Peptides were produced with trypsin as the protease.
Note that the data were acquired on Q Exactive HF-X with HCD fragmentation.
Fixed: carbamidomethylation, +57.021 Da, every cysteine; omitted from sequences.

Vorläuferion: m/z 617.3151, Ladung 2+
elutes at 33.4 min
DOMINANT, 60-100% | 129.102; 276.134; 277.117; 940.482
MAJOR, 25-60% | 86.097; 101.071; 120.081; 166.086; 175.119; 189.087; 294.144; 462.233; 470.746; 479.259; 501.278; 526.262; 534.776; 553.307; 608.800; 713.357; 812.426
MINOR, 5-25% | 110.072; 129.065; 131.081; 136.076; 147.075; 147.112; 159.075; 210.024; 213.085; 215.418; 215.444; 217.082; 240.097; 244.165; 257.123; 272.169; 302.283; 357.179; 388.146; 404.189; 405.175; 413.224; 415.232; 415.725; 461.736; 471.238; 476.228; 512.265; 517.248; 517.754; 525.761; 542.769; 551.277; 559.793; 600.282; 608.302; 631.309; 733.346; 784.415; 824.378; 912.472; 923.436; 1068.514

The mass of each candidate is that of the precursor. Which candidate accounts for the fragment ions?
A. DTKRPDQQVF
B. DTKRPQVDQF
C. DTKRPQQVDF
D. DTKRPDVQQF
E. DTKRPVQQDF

Result: D, DTKRPDVQQF. Totals of matched b and y ions: 8 for A, 9 for B, 6 for C, 12 for D and 6 for E.

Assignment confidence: 99%
Assigned peaks: 101.07: imm. Q | 120.08: imm. F | 166.09: y1 | 189.09: a2 | 213.09: int PD | 217.08: b2 | 257.12: int QQ | 276.13: y2-18 | 277.12: y2-17 | 294.14: y2 | 357.18: b6^2 | 404.19: y3-18 | 405.18: y3-17 | 461.74: b8-18^2 | 462.23: b8-17^2 | 470.75: b8^2 | 501.28: b4 | 526.26: b9-17^2 | 534.78: b9^2 | 559.79: y9^2 | 608.30: precursor-18^2 | 608.80: precursor-17^2 | 713.36: b6 | 733.35: y6 | 812.43: b7 | 940.48: b8